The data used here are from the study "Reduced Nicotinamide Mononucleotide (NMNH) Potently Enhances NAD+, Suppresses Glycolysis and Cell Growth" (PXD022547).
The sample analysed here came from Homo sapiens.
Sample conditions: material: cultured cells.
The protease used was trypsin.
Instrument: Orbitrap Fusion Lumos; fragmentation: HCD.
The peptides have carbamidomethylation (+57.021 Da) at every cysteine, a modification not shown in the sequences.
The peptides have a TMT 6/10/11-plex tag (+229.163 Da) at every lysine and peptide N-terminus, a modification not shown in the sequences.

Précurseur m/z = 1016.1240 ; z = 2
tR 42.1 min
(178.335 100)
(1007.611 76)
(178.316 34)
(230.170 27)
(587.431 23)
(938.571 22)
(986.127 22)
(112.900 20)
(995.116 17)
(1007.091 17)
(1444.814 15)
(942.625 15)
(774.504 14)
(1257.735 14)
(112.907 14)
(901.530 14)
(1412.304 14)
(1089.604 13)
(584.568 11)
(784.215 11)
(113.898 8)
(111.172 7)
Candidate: KLLEGEEERLK
How sure: 90%
Other possibilities: none found
Mods: only the fixed ones
Molecular formula: C82[13C]12H162N19[15N]3O26
Mass error: -0.5 ppm
Matched intensity: 39%
Backbone bonds with an ion: 3 of 10
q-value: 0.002
Observed mass: 2030.233 Da
Residues whose order the peaks leave open: L2-E4, G5-E7, E8-K11
Peak annotations:
* 1007.611 = precursor-NH3++
* 230.170 = tag ion
* 587.431 = b1
* 1444.814 = y10
* 942.625 = b4
* 774.504 = y4
* 1257.735 = b7
* 1089.604 = y7